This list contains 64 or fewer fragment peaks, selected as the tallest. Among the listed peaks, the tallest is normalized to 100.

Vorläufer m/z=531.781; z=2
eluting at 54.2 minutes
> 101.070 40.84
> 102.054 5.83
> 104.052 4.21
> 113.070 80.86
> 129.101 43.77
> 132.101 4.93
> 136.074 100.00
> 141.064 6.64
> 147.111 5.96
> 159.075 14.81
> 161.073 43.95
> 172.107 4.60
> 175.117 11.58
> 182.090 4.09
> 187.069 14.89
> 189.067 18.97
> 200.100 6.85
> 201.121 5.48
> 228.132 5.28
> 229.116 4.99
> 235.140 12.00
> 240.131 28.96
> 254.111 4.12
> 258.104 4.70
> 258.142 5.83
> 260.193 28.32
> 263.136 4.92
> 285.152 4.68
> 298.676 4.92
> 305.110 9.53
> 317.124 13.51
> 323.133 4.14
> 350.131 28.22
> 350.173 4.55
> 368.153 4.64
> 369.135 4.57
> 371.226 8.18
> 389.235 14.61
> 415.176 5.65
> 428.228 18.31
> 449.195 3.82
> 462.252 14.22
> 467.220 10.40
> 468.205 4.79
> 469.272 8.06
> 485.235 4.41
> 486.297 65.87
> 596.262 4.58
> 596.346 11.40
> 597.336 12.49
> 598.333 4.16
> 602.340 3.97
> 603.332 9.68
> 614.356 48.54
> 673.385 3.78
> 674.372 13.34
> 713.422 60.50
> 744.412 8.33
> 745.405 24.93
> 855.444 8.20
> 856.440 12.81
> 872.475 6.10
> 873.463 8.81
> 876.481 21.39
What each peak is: y1 +R (175.117), y4 +PTL (486.297), y5 +Q (614.356), y6 +V (713.422), y7 +Y (876.481), b2 +DA (187.069), b3 +Y (350.131), b4 +V (449.195), y4-17 (469.272), y4-17^2+ (235.140), y5-18 (596.346), y5-18^2+ (298.676), a2 (159.075), internal-VQ (228.132), internal-YV (263.136), imm(Q) (101.070), imm(Y) (136.074)
Top hit: DAYVQPTLR
P(correct): 99%
Modifications: none; Calculated mass: 1061.5506 Da; Share of listed intensity explained: 45%; Backbone bonds with an ion: 5 of 8; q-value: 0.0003; Protein: Replication protein A C-terminal domain-containing protein (GXM18_27275, A0ABX6JFC1); Residues: 96-104; Observed mass: 1061.547 Da

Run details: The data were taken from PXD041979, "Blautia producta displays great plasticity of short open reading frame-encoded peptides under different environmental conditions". The sample was obtained from Blautia producta ATCC 27340 = DSM 2950. Sample details: strain: DSM 2950; genome: CP039126; material: cells; time: exponential phase; medium: YCFA; extract: low-molecular-weight fraction, basic depletion (ACN/TEAB). The digestion used trypsin. Fragmentation technique: HCD.